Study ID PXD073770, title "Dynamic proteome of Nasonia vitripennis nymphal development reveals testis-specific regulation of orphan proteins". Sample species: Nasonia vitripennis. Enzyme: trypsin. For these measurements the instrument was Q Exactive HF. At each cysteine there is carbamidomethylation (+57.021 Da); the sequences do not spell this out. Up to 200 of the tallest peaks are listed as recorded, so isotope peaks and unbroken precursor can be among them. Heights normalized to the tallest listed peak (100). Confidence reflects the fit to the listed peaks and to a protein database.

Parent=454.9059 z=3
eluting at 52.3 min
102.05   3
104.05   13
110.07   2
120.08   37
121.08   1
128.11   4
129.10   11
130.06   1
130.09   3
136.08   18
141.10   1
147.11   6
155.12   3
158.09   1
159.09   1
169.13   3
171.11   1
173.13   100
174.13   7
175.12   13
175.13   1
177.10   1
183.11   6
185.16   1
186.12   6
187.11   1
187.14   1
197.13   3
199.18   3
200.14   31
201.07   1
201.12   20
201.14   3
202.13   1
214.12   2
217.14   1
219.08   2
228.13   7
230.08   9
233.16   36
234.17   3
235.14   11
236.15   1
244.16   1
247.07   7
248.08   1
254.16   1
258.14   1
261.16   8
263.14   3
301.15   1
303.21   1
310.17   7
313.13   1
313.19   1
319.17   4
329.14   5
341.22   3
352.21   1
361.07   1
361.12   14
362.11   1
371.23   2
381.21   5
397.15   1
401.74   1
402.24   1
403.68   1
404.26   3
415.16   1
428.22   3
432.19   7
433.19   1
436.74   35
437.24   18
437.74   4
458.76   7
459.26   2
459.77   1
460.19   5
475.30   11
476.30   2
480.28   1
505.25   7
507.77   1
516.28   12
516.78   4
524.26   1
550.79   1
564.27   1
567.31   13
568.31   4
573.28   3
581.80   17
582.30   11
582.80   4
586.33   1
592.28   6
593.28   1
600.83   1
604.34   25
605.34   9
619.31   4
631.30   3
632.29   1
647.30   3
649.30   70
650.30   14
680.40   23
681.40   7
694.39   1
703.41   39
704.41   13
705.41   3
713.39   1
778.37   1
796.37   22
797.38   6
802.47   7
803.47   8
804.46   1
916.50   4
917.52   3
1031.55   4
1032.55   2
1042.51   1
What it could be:
  SLMDNVVEATKR: 99%
PTMs: none; Monoisotopic mass: 1361.6973 Da; Share of listed intensity explained: 41%; Backbone bonds with an ion: 10 of 11; Organism: Nasonia vitripennis; Order not shown by the fragments: S1-L2
Ion assignments: 175.12 [y1], 303.21 [y2], 404.26 [y3], 475.30 [y4], 604.34 [y5], 703.41 [y6], 352.21 [y6++], 802.47 [y7], 401.74 [y7++], 458.76 [y8++], 1031.55 [y9], 516.28 [y9++], 581.80 [y10++], 201.12 [b2], 158.09 [y1-NH3], 586.33 [y5-H2O], 507.77 [y9-NH3++], 573.28 [y10-NH3++], 183.11 [b2-H2O], 173.13 [a2], 313.19 [internal NVV], 329.14 [internal DNV], 361.12 [internal MDN], 460.19 [internal MDNV], 102.05 [E immonium], 104.05 [M immonium], 174.13 [a2 M+1], 202.13 [b2 M+1], 402.24 [y7++ M+1], 459.26 [y8++ M+1], 459.77 [y8++ M+2], 476.30 [y4 M+1], 516.78 [y9++ M+1], 582.30 [y10++ M+1], 582.80 [y10++ M+2], 605.34 [y5 M+1], 704.41 [y6 M+1], 705.41 [y6 M+2], 1032.55 [y9 M+1]